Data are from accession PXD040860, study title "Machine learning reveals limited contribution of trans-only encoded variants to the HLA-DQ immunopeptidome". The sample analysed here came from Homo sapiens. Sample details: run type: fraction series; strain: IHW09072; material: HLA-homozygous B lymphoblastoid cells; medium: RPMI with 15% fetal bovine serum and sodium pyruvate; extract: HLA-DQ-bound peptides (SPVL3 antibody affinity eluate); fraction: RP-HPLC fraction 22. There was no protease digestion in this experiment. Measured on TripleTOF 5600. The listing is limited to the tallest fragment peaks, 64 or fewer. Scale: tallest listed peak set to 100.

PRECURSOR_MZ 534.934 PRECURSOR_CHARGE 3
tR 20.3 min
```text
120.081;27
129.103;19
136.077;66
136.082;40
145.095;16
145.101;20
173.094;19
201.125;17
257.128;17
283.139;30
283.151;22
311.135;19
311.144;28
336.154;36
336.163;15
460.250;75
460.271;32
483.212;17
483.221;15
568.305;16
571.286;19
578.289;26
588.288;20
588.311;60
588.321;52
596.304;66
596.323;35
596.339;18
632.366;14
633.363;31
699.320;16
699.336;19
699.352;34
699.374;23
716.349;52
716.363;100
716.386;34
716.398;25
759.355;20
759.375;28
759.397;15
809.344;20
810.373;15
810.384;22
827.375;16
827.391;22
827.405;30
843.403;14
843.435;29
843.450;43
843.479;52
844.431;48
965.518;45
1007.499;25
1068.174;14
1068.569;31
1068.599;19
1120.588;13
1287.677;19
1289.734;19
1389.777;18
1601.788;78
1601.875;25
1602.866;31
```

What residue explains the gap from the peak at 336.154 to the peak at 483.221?
A difference of 147.067 is observed; it matches phenylalanine (F), residue mass 147.068.

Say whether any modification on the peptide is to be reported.
The answer is no.

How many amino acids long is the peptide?
The peptide has 13 residues.

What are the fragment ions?
y4 460.250, y5 +Q 588.311, y6 +Q 716.363, y7 +Q 844.431, y8 +Y 1007.499, y9 +L 1120.588, b2 +TA 173.094, b3 +Y 336.154, b4 +F 483.221, b5 +L 596.304, b6 +Y 759.375, y5-NH3 571.286, y6-NH3 699.336, y7-NH3 827.405, b5-H2O 578.289, a2 145.095, F immonium 120.081, Y immonium 136.077

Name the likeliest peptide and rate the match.
TAYFLYQQQGRLD
Match confidence: 0.99

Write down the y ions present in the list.
y4, y5, y6, y7, y8 and y9.

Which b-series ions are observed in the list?
b2, b3, b4, b5 and b6.